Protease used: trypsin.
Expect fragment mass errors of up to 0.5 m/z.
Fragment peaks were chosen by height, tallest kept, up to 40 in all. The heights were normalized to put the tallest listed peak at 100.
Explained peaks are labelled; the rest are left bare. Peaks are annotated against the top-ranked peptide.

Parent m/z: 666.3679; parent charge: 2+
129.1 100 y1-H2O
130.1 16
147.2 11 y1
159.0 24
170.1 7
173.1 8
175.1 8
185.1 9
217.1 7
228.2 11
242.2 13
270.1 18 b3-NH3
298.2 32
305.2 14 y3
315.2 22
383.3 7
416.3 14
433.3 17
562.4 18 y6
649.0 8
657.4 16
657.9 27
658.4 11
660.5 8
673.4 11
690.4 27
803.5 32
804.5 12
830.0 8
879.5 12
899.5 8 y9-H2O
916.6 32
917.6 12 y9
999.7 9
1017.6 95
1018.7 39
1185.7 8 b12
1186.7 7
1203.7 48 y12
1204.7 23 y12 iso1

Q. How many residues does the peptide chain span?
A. Residue count: 13.

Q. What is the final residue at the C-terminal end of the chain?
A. K = lysine.

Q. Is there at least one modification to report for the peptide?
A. No, there is none to report.

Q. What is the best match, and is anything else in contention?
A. KGTQQNIAVSSAK - 0.95

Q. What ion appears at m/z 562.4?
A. The ion observed at m/z 562.4 is y6. It represents the last 6 residues (AVSSAK), charge 1+.

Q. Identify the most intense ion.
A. Peak at m/z 129.1, assigned y1-H2O: the last residue (K), charge 1+ after loss of water.

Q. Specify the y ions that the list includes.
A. y1, y3, y6, y9 and y12.

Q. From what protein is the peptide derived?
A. Bromodomain testis-specific protein (BRDT, Q58F21), residues 148 to 160.